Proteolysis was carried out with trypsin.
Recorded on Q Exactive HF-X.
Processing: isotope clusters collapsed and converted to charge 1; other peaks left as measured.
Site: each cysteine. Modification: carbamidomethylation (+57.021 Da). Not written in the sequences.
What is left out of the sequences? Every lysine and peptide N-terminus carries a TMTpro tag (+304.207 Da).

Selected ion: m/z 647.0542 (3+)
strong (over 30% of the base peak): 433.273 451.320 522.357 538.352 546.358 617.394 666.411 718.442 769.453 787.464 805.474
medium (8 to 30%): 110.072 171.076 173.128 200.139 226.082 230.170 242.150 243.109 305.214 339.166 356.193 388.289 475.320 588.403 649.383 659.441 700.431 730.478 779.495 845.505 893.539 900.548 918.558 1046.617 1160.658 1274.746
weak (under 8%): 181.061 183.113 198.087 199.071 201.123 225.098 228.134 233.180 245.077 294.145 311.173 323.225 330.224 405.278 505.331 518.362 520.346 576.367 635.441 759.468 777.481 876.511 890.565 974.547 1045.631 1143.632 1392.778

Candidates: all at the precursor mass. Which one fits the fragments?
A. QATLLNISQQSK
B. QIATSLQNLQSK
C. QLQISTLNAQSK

It is B, QIATSLQNLQSK. Ion matches (b and y): 5 for A, 13 for B and 5 for C.

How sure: 99%
Interpreted peaks:
| m/z | ion |
|---|---|
| 173.128 | SL-CO internal |
| 183.113 | SL-H2O internal |
| 200.139 | NL-CO internal |
| 201.123 | SL internal |
| 228.134 | NL internal |
| 242.150 | LQ internal |
| 243.109 | QN internal |
| 305.214 | cleaved tag |
| 356.193 | LQN internal |
| 405.278 | a1 |
| 433.273 | b1 |
| 451.320 | y1 |
| 518.362 | a2 |
| 520.346 | y2-H2O |
| 538.352 | y2 |
| 546.358 | b2 |
| 617.394 | b3 |
| 649.383 | y3-NH3 |
| 666.411 | y3 |
| 700.431 | b4-H2O |
| 718.442 | b4 |
| 777.481 | a5 |
| 779.495 | y4 |
| 787.464 | b5-H2O |
| 805.474 | b5 |
| 876.511 | y5-NH3 |
| 890.565 | a6 |
| 893.539 | y5 |
| 900.548 | b6-H2O |
| 918.558 | b6 |
| 1046.617 | b7 |
| 1143.632 | b8-NH3 |
| 1160.658 | b8 |